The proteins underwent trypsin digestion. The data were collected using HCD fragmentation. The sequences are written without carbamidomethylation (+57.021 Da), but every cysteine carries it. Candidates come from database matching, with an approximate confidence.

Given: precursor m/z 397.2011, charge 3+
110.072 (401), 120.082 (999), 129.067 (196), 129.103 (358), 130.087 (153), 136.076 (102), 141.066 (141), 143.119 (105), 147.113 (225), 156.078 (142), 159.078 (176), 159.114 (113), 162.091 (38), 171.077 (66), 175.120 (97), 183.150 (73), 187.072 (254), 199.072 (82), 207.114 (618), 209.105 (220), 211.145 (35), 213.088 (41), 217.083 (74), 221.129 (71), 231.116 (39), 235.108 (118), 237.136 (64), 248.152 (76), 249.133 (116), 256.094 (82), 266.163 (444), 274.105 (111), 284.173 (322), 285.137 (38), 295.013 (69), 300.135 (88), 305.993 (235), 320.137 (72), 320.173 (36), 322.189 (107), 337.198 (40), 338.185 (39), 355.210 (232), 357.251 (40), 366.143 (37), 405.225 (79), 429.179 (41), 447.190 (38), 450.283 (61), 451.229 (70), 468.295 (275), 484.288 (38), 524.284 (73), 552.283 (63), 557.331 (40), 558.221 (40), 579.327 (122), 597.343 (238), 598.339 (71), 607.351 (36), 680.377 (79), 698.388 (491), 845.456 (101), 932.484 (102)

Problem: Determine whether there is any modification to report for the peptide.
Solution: No modifications to list.

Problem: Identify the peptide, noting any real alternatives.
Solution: AGESFTELAHK
Confidence: 99%
Alternative assignments: none

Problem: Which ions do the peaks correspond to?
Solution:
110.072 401 imm H
120.082 999 imm F
129.067 196 b_2
129.103 358 y_1-H2O
130.087 153 y_1-NH3
136.076 102 ?
141.066 141 ?
143.119 105 ?
147.113 225 y_1
156.078 142 ?
159.078 176 GE-CO internal
159.114 113 ?
162.091 38 ?
171.077 66 ?
175.120 97 ?
183.150 73 ?
187.072 254 GE internal
199.072 82 ES-H2O internal
207.114 618 SF-CO internal
209.105 220 AH internal
211.145 35 ?
213.088 41 ?
217.083 74 ES internal
221.129 71 ?
231.116 39 ?
235.108 118 SF internal
237.136 64 ?
248.152 76 ?
249.133 116 ?
256.094 82 GES-H2O internal
266.163 444 y_2-H2O
274.105 111 GES internal
284.173 322 y_2
285.137 38 ?
295.013 69 ?
300.135 88 ?
305.993 235 ?
320.137 72 ?
320.173 36 ?
322.189 107 LAH internal
337.198 40 y_3-H2O
338.185 39 y_3-NH3
355.210 232 y_3
357.251 40 ?
366.143 37 ?
405.225 79 ?
429.179 41 ?
447.190 38 ?
450.283 61 y_4-H2O
451.229 70 ELAH internal
468.295 275 y_4
484.288 38 ?
524.284 73 ?
552.283 63 ?
557.331 40 ?
558.221 40 ?
579.327 122 y_5-H2O
597.343 238 y_5
598.339 71 ?
607.351 36 ?
680.377 79 y_6-H2O
698.388 491 y_6
845.456 101 y_7
932.484 102 y_8

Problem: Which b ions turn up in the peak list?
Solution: b2.